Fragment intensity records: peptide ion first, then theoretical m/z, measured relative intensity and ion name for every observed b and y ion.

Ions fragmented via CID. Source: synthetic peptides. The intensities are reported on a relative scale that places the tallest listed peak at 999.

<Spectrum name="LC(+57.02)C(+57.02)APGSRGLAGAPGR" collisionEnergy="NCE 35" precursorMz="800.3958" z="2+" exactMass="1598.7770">
<masses>232.140 274.122 329.193 349.701 400.230 427.751 434.153 457.252 471.267 480.213 505.190 528.289 548.305 572.273 583.823 602.242 636.303 641.373 659.264 663.838 684.829 698.394 713.340 743.854 746.296 854.495 902.397 941.528 959.419 998.549 1072.503 1095.602 1143.540 1166.639 1200.561 1271.598 1326.670 1425.673</masses>
<heights>5 116 409 11 62 94 128 173 84 133 59 209 293 60 279 14 172 150 42 542 890 564 140 604 338 56 198 11 56 49 135 89 145 14 168 999 72 350</heights>
<label>"y2+" "b2+" "y3+" "y8++" "y4+" "y9++" "b3+" "y5+" "y10++" "b9++" "b4+" "y6+" "y12++" "b11++" "y13++" "b5+" "b13++" "y7+" "b6+" "y14++" "b14++" "y8+" "b15++" "y15++" "b7+" "y9+" "b8+" "y10+" "b9+" "y11+" "b10+" "y12+" "b11+" "y13+" "b12+" "b13+" "y14+" "b15+"</label>
</Spectrum>

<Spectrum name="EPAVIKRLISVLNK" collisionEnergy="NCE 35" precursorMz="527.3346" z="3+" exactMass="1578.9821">
<masses>147.113 227.103 237.158 261.156 298.140 319.697 337.216 374.240 397.208 397.748 454.290 471.808 473.308 535.856 554.348 560.340 592.398 603.882 638.387 641.932 660.424 673.424 677.451 717.446 725.977 786.508 794.488 907.572 942.609 1020.656</masses>
<heights>8 36 3 73 62 2 6 78 27 27 69 335 84 747 23 360 999 21 90 209 91 96 450 461 19 128 29 46 4 19</heights>
<label>"y1+" "b2+" "y4++" "y2+" "b3+" "b6++" "y6++" "y3+" "b4+" "b7++" "b8++" "y8++" "y4+" "y9++" "b10++" "y5+" "y10++" "b11++" "b6+" "y11++" "b12++" "y6+" "y12++" "b13++" "y13++" "y7+" "b7+" "b8+" "y8+" "b9+"</label>
</Spectrum>

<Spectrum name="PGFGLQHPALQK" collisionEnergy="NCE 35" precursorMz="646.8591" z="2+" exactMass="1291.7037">
<masses>275.171 302.150 347.206 359.171 369.190 388.255 411.235 453.235 459.293 467.777 472.255 496.288 509.777 556.345 569.822 573.806 598.333 600.314 693.404 737.373 821.463 834.426 905.463 934.547 991.568 1018.547 1138.637 1146.605 1195.658</masses>
<heights>82 75 62 88 65 220 43 63 122 37 300 155 147 999 210 295 143 351 377 879 226 45 204 82 161 349 21 207 22</heights>
<label>"y2+" "b3+" "y6++" "b4+" "b7++" "y3+" "y7++" "b9++" "y4+" "y8++" "b5+" "y9++" "b10++" "y5+" "y10++" "b11++" "y11++" "b6+" "y6+" "b7+" "y7+" "b8+" "b9+" "y8+" "y9+" "b10+" "y10+" "b11+" "y11+"</label>
</Spectrum>

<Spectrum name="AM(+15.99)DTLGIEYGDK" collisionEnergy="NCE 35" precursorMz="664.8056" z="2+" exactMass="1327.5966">
<masses>219.080 262.140 319.161 334.107 391.190 435.154 482.225 548.238 605.260 611.267 629.287 718.344 724.351 781.373 847.387 894.457 995.504 1010.450 1067.471 1110.531 1182.498 1257.567</masses>
<heights>55 14 88 99 8 109 225 282 56 519 83 200 122 999 102 287 159 82 15 520 45 2</heights>
<label>"b2+" "y2+" "y3+" "b3+" "y7++" "b4+" "y4+" "b5+" "b6+" "y5+" "y11++" "b7+" "y6+" "y7+" "b8+" "y8+" "y9+" "b9+" "b10+" "y10+" "b11+" "y11+"</label>
</Spectrum>

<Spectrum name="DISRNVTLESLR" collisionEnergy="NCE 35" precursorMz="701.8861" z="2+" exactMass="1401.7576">
<masses>229.118 288.203 316.150 343.185 375.235 393.709 409.243 450.251 466.264 472.251 504.278 544.315 558.288 586.294 587.831 614.830 617.362 685.363 718.409 786.410 817.478 899.495 931.521 1028.537 1087.622 1115.569 1174.654 1228.653 1287.738</masses>
<heights>41 68 25 9 794 18 9 12 11 169 222 141 73 138 436 37 266 207 754 199 386 289 839 999 38 253 5 323 1</heights>
<label>"b2+" "y2+" "b3+" "b6++" "y3+" "b7++" "y7++" "b8++" "y8++" "b4+" "y4+" "y9++" "b10++" "b5+" "y10++" "b11++" "y5+" "b6+" "y6+" "b7+" "y7+" "b8+" "y8+" "b9+" "y9+" "b10+" "y10+" "b11+" "y11+"</label>
</Spectrum>

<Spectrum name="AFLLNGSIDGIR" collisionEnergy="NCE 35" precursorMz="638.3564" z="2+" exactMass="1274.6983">
<masses>219.113 288.203 332.197 345.224 359.198 416.220 445.281 460.251 472.762 529.304 559.324 573.336 602.838 616.345 660.367 703.377 717.389 816.461 831.432 931.488 944.516 988.510 1057.600 1101.594</masses>
<heights>160 44 407 168 6 26 223 386 31 589 196 339 110 110 201 56 537 109 999 87 520 13 160 84</heights>
<label>"b2+" "y2+" "b3+" "y3+" "y7++" "y8++" "b4+" "y4+" "y9++" "y10++" "b5+" "y5+" "y11++" "b6+" "y6+" "b7+" "y7+" "b8+" "y8+" "b9+" "y9+" "b10+" "y10+" "b11+"</label>
</Spectrum>

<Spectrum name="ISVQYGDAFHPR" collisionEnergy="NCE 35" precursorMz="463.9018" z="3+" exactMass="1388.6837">
<masses>175.119 201.123 205.119 272.172 278.653 300.192 314.172 371.685 400.196 409.231 428.250 481.728 545.757 556.299 559.767 591.314 595.291 608.293 627.336 638.807 648.335 742.363 763.362 799.385 834.399 962.448 981.468 1090.506</masses>
<heights>3 115 5 50 4 11 62 9 127 35 38 261 318 15 17 24 999 2 13 556 2 5 16 14 5 25 1 1</heights>
<label>"y1+" "b2+" "y3++" "y2+" "y4++" "b3+" "y5++" "y6++" "y7++" "y3+" "b4+" "y8++" "y9++" "y4+" "b10++" "b5+" "y10++" "b11++" "y5+" "y11++" "b6+" "y6+" "b7+" "y7+" "b8+" "y8+" "b9+" "y9+"</label>
</Spectrum>

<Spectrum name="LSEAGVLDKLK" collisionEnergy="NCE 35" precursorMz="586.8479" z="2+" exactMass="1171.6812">
<masses>201.123 260.197 330.166 358.239 386.750 388.292 401.203 422.269 457.253 458.225 486.790 503.319 530.306 557.293 616.403 670.377 715.471 772.493 785.404 843.530 913.499 972.572 1026.583 1059.604</masses>
<heights>124 78 64 11 32 340 108 157 12 55 546 269 999 109 564 50 220 999 209 702 94 337 356 137</heights>
<label>"b2+" "y2+" "b3+" "y6++" "y7++" "y3+" "b4+" "y8++" "b9++" "b5+" "y9++" "y4+" "y10++" "b6+" "y5+" "b7+" "y6+" "y7+" "b8+" "y8+" "b9+" "y9+" "b10+" "y10+"</label>
</Spectrum>

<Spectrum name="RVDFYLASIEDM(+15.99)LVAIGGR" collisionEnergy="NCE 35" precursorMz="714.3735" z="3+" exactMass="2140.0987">
<masses>232.140 237.145 256.177 286.679 289.162 341.171 343.221 371.204 397.713 402.246 416.739 433.232 473.283 474.253 476.748 518.272 533.290 538.774 572.352 595.316 597.811 638.832 674.350 681.336 685.436 728.842 730.893 785.385 794.420 812.424 832.471 834.919 865.457 870.437 926.979 943.472 947.498 952.489 955.490 984.001 1065.573 1076.541 1189.625 1194.615 1276.657 1309.642 1347.694 1456.678 1569.762 1739.867</masses>
<heights>46 1 7 1 497 16 7 18 7 309 6 17 659 201 26 16 14 13 194 32 47 29 15 37 74 70 5 206 55 18 23 560 71 564 999 6 117 54 197 41 46 95 8 18 12 7 2 2 1 2</heights>
<label>"y2+" "y5++" "b2+" "y6++" "y3+" "b5++" "y7++" "b3+" "b6++" "y4+" "y8++" "b7++" "y5+" "y9++" "b8++" "b4+" "b9++" "y10++" "y6+" "y11++" "b10++" "y12++" "y13++" "b5+" "y7+" "b12++" "y14++" "b13++" "b6+" "y15++" "y8+" "b14++" "b7+" "b15++" "b16++" "y17++" "y9+" "b8+" "b17++" "b18++" "b9+" "y10+" "y11+" "b10+" "y12+" "b11+" "y13+" "b12+" "b13+" "b15+"</label>
</Spectrum>

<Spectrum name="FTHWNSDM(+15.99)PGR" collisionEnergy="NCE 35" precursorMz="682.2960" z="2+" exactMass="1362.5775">
<masses>232.140 249.123 296.131 329.193 339.647 386.182 387.172 476.229 489.709 518.203 558.238 572.262 591.255 595.240 608.762 678.288 686.305 773.337 792.331 888.363 978.410 1035.399 1115.469 1132.452 1189.473 1216.516</masses>
<heights>5 23 29 130 4 167 25 274 16 13 999 145 91 10 117 1 14 30 422 234 506 143 39 2 93 7</heights>
<label>"y2+" "b2+" "y5++" "y3+" "y6++" "b3+" "b6++" "y4+" "y8++" "b8++" "y9++" "b4+" "y5+" "b10++" "y10++" "y6+" "b5+" "b6+" "y7+" "b7+" "y8+" "b8+" "y9+" "b9+" "b10+" "y10+"</label>
</Spectrum>

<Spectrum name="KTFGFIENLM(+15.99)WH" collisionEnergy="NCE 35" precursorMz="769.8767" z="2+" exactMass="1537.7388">
<masses>230.150 342.156 377.218 412.221 423.184 434.240 469.243 479.726 489.191 553.260 581.308 599.302 602.276 655.305 692.342 694.392 705.829 716.318 823.435 845.361 937.478 958.445 1050.562 1105.514 1162.535 1197.597 1309.603 1383.677 1410.651</masses>
<heights>119 531 69 12 15 66 18 16 372 99 470 31 272 180 131 631 191 842 494 920 179 930 447 305 606 693 816 999 442</heights>
<label>"b2+" "y2+" "b3+" "b7++" "y6++" "b4+" "b8++" "y7++" "y3+" "y8++" "b5+" "b10++" "y4+" "y10++" "b11++" "b6+" "y11++" "y5+" "b7+" "y6+" "b8+" "y7+" "b9+" "y8+" "y9+" "b10+" "y10+" "b11+" "y11+"</label>
</Spectrum>

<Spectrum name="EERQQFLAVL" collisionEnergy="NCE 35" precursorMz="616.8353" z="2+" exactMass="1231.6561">
<masses>231.170 259.092 302.207 336.159 409.693 415.194 415.292 466.235 487.793 501.754 543.252 551.288 562.360 671.311 690.419 818.379 818.477 931.463 974.578 1002.500 1101.569</masses>
<heights>48 4 17 1 1 22 22 10 21 325 28 999 13 20 2 30 30 77 7 141 8</heights>
<label>"y2+" "b2+" "y3+" "b5++" "b6++" "b3+" "y4+" "b7++" "y8++" "b8++" "b4+" "b9++" "y5+" "b5+" "y6+" "b6+" "y7+" "b7+" "y8+" "b8+" "b9+"</label>
</Spectrum>

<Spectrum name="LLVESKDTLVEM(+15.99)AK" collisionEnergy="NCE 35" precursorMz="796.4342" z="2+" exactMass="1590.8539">
<masses>227.175 326.244 365.185 393.224 404.218 455.286 494.228 500.290 525.779 542.318 569.295 593.296 614.345 670.413 683.350 706.380 723.381 739.892 785.440 807.428 886.488 922.455 999.572 1050.550 1098.641 1137.582 1227.683 1266.625 1365.693 1374.719 1445.756 1478.777</masses>
<heights>37 87 91 19 38 151 321 45 78 159 253 337 65 160 999 135 298 460 261 251 94 795 158 325 374 394 116 284 98 58 101 10</heights>
<label>"b2+" "b3+" "y3+" "b7++" "y7++" "b4+" "y4+" "b9++" "y9++" "b5+" "y10++" "y5+" "b11++" "b6+" "y12++" "y6+" "b13++" "y13++" "b7+" "y7+" "b8+" "y8+" "b9+" "y9+" "b10+" "y10+" "b11+" "y11+" "y12+" "b12+" "b13+" "y13+"</label>
</Spectrum>